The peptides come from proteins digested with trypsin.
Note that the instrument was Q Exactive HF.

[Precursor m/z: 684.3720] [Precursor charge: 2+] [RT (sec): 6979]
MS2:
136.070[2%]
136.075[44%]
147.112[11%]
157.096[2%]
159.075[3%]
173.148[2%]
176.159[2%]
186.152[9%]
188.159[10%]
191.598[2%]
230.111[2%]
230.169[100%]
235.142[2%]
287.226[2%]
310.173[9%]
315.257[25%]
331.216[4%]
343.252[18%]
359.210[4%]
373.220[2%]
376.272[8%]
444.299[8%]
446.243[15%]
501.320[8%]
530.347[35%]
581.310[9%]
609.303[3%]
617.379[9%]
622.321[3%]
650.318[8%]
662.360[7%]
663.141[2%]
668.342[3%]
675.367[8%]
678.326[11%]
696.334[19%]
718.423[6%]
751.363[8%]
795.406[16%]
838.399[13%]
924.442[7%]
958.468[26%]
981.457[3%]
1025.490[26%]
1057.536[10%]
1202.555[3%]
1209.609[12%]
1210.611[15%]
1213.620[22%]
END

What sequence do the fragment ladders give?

A precursor at m/z 684.3720 with charge 2+ means a neutral mass of 1366.729 Da.

The y ions, taken from the C-terminus, build up from water plus a proton (19.018):
y1 376.272: +357.254 = K(+229.16)
y3 530.347: +154.075 = a mass that would fit G + P
y4 617.379: +87.032 = S
y5 718.423: +101.044 = T
y7 924.442: +206.019 = a mass that would fit C(+45.99) + G
y8 1025.490: +101.048 = T
From the last y ion up to MH+: 342.25 = L/I with the terminal +229.16

b series (read from the N-terminus; start 1.007, a proton):
b1 343.252: +342.245 = L/I with the terminal +229.16
b2 444.299: +101.047 = T
b3 501.320: +57.021 = G
b4 650.318: +148.998 = C(+45.99)
b5 751.363: +101.045 = T
b6 838.399: +87.036 = S
From the last b ion to the whole peptide (MH+ - H2O): 511.33 = a stretch of undetermined residues

Combined: [TMT6plex]-LTGC[Methylthio]TS(154.075 Da)K[TMT6plex]. These steps give only the mass of each gap. Mass does not tell L from I, so L stands for either.

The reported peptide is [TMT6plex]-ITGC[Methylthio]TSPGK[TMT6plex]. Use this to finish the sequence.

154.075: PG, 154.074 by calculation
Calculated mass 1366.735 Da; observed 1366.729 Da.

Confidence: almost certain, 99%
Annotation:
- cleaved tag, 230.17
- y3, 530.35
- y8, 1025.49
- a1, 315.26
- b1, 343.25
- b6, 838.40
- y4, 617.38
- b3, 501.32
- b4, 650.32
- parent-18(2+), 675.37
- b5, 751.36
- y1, 376.27
- b2, 444.30
- y7, 924.44
- y5, 718.42
- a4, 622.32